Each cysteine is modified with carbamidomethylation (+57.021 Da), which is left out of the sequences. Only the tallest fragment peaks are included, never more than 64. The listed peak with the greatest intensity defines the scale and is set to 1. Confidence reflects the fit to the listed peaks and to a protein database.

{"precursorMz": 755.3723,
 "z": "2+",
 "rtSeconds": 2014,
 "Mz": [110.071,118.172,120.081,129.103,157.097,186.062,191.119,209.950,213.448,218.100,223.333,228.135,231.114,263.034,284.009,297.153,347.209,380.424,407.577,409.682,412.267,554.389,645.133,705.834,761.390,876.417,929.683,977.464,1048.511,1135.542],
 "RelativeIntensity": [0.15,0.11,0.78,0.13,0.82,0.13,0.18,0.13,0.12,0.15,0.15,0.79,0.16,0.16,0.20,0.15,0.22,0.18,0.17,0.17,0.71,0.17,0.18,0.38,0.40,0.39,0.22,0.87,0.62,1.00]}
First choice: VGAFSATDSFDHKK (prob. 0.99)
Modifications: none | Formula: C67H100N18O22 | Calculated mass: 1508.7260 Da | Explained intensity: 70% | Bonds covered: 9 of 13 | Neutral mass: 1508.730 Da | Residues the ladder does not order: S9-D11, H12-K14
Ions assigned:
Imm-H: 110.071
Imm-F: 120.081
a2: 129.103
b2: 157.097
b3: 228.135
y3: 412.267
y13++: 705.834
y6: 761.390
y7: 876.417
y8: 977.464
y9: 1048.511
y10: 1135.542

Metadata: The sample originates from Homo sapiens. Which fragmentation method? HCD.